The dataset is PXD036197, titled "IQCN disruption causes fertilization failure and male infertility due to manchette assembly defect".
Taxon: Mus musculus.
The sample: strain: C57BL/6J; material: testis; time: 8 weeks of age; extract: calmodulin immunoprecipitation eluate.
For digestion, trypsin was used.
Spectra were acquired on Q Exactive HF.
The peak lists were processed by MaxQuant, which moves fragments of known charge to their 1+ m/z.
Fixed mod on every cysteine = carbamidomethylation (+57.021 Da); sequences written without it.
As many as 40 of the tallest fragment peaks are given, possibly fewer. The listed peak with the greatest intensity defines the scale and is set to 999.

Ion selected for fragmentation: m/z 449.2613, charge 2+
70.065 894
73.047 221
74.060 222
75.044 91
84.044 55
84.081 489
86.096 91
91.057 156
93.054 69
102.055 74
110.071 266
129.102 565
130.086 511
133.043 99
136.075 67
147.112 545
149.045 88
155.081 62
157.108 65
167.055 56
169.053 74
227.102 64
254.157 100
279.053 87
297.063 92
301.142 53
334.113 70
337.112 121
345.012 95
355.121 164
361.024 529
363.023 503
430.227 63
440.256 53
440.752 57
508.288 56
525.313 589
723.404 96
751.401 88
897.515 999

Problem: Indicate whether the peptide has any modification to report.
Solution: No, there is none to report.

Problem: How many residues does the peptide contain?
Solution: 8 residues.

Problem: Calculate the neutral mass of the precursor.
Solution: The expression (m/z − 1.00728) × 2 evaluates to 896.508 Da.

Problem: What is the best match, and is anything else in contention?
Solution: {"RPLTGPEK": "good"}

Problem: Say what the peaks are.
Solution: 70.065 P immonium, 74.060 T immonium, 84.044 E-H2O immonium, 84.081 K-NH3 immonium, 86.096 L/I immonium, 102.055 E immonium, 129.102 y1-H2O, 130.086 y1-NH3, 147.112 y1, 254.157 b2, 430.227 y4, 440.256 p-H2O++, 440.752 p-NH3++, 508.288 b5-NH3, 525.313 b5, 723.404 y7-H2O, 751.401 b7, 897.515 p

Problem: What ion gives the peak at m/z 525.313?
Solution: m/z 525.313 is assigned as b5, that is, the first 5 residues (RPLTG), charge 1+.

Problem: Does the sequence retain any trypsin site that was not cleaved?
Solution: There are none.